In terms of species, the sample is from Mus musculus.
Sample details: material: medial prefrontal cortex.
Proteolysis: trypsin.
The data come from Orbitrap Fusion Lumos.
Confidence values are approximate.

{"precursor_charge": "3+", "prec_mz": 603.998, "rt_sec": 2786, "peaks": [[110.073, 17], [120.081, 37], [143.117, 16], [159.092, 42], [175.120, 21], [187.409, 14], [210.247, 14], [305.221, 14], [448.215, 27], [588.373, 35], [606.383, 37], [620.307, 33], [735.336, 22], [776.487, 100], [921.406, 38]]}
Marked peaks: 175.120 [y1 +R], 448.215 [y4 +GSE], 620.307 [y6 +TA], 735.336 [y7 +D], 921.406 [y8 +W], 606.383 [b3 +[TMTpro]-TVT], 776.487 [b5 +LG], 588.373 [b3-H2O], 159.092 [imm(W)]
Top hit: [TMTpro]-TVTLGIWDTAGSER
Probability: 99%
Chemical formula: C73[13C]7H129N19[15N]2O26
Matched intensity: 76%
Bonds covered: 7 of 13
Source protein: Ras-related protein Rab-24 (Rab24, P35290)
Species: Mus musculus
Neutral mass: 1808.972 Da